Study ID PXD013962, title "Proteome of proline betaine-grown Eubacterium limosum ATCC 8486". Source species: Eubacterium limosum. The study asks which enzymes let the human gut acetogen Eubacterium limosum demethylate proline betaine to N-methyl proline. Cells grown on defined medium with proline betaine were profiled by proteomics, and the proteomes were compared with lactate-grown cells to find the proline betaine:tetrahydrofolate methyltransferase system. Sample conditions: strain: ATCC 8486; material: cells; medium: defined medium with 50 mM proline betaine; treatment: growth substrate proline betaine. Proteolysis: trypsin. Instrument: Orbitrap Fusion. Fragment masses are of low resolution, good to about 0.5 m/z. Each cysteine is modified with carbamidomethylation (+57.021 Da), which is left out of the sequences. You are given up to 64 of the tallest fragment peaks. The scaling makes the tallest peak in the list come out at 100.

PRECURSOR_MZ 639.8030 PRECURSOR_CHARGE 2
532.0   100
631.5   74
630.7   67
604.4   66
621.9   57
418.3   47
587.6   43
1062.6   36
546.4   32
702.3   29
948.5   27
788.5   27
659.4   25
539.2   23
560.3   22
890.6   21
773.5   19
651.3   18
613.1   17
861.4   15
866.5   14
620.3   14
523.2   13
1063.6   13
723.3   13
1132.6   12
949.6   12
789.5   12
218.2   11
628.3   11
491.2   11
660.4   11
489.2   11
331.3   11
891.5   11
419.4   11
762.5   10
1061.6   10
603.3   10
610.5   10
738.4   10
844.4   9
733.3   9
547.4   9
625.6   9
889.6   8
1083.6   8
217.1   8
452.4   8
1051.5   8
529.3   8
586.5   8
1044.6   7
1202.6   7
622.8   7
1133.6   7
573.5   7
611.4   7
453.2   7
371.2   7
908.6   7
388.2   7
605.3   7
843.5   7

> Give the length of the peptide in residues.
11 amino acid residues.

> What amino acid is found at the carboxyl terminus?
Lysine [K].

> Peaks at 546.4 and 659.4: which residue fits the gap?
The separation is 113.0, consistent with leucine or isoleucine (L/I) at residue mass 113.1.

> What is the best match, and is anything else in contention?
SENCELQSLAK
Confidence: 99%

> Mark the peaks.
m/z 218.2: y2
m/z 331.3: y3
m/z 418.3: y4
m/z 546.4: y5
m/z 659.4: y6
m/z 788.5: y7
m/z 948.5: y8
m/z 1062.6: y9
m/z 532.0: y9(2+)
m/z 217.1: b2
m/z 491.2: b4
m/z 620.3: b5
m/z 733.3: b6
m/z 861.4: b7
m/z 1061.6: b9
m/z 1132.6: b10
m/z 529.3: y5-NH3
m/z 587.6: y10-H2O(2+)
m/z 603.3: b5-NH3
m/z 843.5: b7-H2O
m/z 844.4: b7-NH3
m/z 630.7: p-H2O(2+)
m/z 419.4: y4+i
m/z 547.4: y5+i
m/z 660.4: y6+i
m/z 789.5: y7+i
m/z 949.6: y8+i
m/z 1063.6: y9+i
m/z 1133.6: b10+i

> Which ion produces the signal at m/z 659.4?
Peak at m/z 659.4, assigned y6: the last 6 residues (LQSLAK), charge 1+.

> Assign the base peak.
It is y9(2+) at m/z 532.0: the last 9 residues (NCELQSLAK), charge 2+.